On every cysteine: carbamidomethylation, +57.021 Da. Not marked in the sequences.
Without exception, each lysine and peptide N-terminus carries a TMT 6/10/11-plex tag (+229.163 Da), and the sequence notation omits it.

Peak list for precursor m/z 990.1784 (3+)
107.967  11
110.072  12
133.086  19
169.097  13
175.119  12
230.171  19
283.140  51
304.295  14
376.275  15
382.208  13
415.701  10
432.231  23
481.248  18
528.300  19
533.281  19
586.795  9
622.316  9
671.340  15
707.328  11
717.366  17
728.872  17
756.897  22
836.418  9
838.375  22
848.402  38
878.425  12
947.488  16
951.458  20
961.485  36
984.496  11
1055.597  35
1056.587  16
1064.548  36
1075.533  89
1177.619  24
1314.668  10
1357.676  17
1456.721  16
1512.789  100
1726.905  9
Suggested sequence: SDTPSMLNPANVPTHLLLMCCVLR
Confidence in the match: 99%
Calculated monoisotopic mass: 2967.5006 Da
Backbone bonds with an ion: 15 of 23
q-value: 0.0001
Assigned peaks: {"y12": 1512.789, "b8": 1075.533, "int. NPA": 283.140, "b6": 848.402, "y8": 1064.548, "b7": 961.485, "y9": 1177.619, "b2": 432.231, "y6": 838.375, "y12++": 756.897, "y7": 951.458, "cleaved tag": 230.171, "b3": 533.281, "b11": 1357.676, "b5": 717.366, "b12": 1456.721, "y16++": 947.488, "int. PANV": 382.208, "int. PA": 169.097, "y1": 175.119, "immonium H": 110.072, "y5": 707.328, "precursor-NH3+++": 984.496, "y10": 1314.668}

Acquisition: Biological source: Rattus norvegicus. Sample conditions: material: adenohypophysis; multiplexed conditions: negative control and GnRH (gonadorelin) treated. Protease: trypsin. The spectra come from Q Exactive HF, and fragmentation was by HCD.